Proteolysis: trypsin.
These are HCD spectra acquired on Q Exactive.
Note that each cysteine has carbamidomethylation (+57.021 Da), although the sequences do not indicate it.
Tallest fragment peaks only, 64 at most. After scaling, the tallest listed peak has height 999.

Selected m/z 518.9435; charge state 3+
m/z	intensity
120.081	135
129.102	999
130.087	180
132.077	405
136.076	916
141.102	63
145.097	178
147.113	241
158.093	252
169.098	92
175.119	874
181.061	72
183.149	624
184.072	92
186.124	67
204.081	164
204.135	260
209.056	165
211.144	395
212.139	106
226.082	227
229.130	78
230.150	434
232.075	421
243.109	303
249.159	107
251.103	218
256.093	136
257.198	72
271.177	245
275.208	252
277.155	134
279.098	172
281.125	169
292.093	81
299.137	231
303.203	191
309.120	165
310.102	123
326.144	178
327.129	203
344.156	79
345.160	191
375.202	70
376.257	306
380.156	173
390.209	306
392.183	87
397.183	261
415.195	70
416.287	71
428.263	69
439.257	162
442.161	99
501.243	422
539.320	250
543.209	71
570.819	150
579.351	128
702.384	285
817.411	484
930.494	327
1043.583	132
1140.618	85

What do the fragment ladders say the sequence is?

The precursor is at m/z 518.9435, its charge is 3+, and its neutral mass is 1553.809 Da.

y fragments, read from the C-terminus, starting with one water and one proton (19.018):
y1 147.113: +128.095 = K
y2 275.208: +128.095 = K
y3 376.257: +101.049 = T
y4 539.320: +163.063 = Y
y5 702.384: +163.064 = Y
y6 817.411: +115.027 = D
y7 930.494: +113.083 = L/I
y8 1043.583: +113.089 = L/I
Mass difference, last y ion to MH+: 511.23 = a gap, left open

b-ion series, N-terminus onward, starting at 1.007 (a proton):
b2 243.109: +242.102 = a gap (could be N + Q, in either order)
b3 344.156: +101.047 = T
b4 415.195: +71.039 = A

Across the two ladders, b 415.195 to the complement of y 1043.583: 97.05 = P

Putting the steps together: <242.102>TAPLLDYYTKK. This is not a full sequence. Read L as L or I.

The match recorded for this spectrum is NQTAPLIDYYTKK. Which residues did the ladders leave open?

The gap of 242.102 is NQ, calculated 242.102.
Calculated mass 1553.809 Da; observed 1553.809 Da.

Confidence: confident, 99%
Matched peaks: 147.113 y1, 275.208 y2, 376.257 y3, 539.320 y4, 702.384 y5, 817.411 y6, 930.494 y7, 1043.583 y8, 570.819 y9^2, 243.109 b2, 344.156 b3, 415.195 b4, 129.102 y1-18, 130.087 y1-17, 257.198 y2-18, 226.082 b2-17, 326.144 b3-18, 327.129 b3-17, 397.183 b4-18, 392.183 internal IDY, 439.257 internal PLID, 442.161 internal DYY, 543.209 internal DYYT, 136.076 Y immonium